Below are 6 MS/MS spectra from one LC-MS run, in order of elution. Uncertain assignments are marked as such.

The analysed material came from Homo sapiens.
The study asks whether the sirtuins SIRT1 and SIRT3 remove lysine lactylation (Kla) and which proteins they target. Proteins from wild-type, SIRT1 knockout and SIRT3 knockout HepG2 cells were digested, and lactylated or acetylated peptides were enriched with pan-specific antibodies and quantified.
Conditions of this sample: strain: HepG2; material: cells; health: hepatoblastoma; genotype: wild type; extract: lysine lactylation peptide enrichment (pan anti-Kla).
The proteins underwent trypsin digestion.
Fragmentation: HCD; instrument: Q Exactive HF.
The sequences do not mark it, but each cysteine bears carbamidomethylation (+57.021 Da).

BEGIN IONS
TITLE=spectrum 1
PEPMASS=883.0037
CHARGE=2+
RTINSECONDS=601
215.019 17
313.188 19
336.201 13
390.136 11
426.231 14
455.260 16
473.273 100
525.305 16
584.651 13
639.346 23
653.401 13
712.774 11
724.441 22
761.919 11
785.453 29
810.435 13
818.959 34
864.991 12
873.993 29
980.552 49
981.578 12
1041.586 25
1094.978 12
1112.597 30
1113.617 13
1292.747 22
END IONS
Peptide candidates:
1) KPQK[Lactyl]VAGGAAPSKPASAK (unlikely, 30%)
Explained peaks: int(PSK) = 313.19; b3-H2O = 336.20; b9++ = 455.26; y5 = 473.27; int(PQK[Lactyl]V) = 525.31; b5 = 653.40; b6 = 724.44; y16-NH3++ = 761.92; y8 = 785.45; y17-NH3++ = 810.44; y17++ = 818.96; precursor-H2O++ = 873.99; b10 = 980.55; y12 = 1041.59; y13 = 1112.60; b13 = 1292.75

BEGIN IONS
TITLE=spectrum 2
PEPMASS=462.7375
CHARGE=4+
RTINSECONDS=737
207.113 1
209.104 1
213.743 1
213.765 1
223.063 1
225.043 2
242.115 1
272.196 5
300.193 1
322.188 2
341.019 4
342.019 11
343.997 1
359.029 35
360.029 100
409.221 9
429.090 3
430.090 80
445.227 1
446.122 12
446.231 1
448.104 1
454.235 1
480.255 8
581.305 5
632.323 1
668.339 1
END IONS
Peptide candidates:
1) K[Lactyl]VAHSDKPGSTSTASFR (unlikely, 35%)
Explained peaks: a2 = 272.20; b2 = 300.19; y2 = 322.19; y3 = 409.22; y4 = 480.26; y5 = 581.31; y6 = 668.34

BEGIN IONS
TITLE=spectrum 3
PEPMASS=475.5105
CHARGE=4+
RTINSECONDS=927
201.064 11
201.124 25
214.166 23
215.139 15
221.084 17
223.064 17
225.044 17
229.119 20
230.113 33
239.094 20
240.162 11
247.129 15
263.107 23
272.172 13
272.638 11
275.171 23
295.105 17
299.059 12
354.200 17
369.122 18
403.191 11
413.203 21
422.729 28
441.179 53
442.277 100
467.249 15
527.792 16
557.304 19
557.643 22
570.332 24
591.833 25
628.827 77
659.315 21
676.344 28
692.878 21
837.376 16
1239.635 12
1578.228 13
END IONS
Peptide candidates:
1) TQATLKPK[Lactyl]DHHQPLGR (possible, 40%)
Explained peaks: b2 = 230.11; y6++ = 354.20; int(PK[Lactyl]D) = 413.20; y7++ = 422.73; y4 = 442.28; y14+++ = 557.30; y14+++ isotope = 557.64; y5 = 570.33; y10++ = 628.83; y11++ = 692.88; y10-NH3 = 1239.64

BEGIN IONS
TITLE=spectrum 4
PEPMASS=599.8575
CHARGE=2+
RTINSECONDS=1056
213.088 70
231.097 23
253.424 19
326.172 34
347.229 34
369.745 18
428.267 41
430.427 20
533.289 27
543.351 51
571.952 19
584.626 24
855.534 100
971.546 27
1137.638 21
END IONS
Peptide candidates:
1) ETLPSKPVK[Lactyl]K (unlikely, 35%)
Explained peaks: b2-H2O = 213.09; b2 = 231.10; b3-H2O = 326.17; y2 = 347.23; y7++ = 428.27; y4 = 543.35; y7 = 855.53

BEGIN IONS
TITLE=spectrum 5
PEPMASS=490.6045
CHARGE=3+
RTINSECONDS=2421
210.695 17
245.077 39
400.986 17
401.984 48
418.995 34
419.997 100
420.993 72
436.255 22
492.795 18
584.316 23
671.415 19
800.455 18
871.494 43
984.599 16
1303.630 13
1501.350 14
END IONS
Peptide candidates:
1) AADEVLAEAK[Lactyl]KPR (unlikely, 20%)
2) AADEVLAEAKK[Lactyl]PR (unlikely, 15%)
Explained peaks for the first candidate: y7++ = 436.26; y8++ = 492.80; y5 = 671.42; y6 = 800.46; y7 = 871.49; y8 = 984.60

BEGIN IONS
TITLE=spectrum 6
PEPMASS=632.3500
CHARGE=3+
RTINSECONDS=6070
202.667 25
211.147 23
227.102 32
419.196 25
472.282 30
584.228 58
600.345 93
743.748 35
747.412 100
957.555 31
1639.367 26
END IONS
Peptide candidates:
1) QEILVEPEPLFGAPK[Lactyl]R (possible, 40%)
Explained peaks: int(EP) = 227.10; y3 = 472.28; y5 = 600.35; y6 = 747.41; y8 = 957.56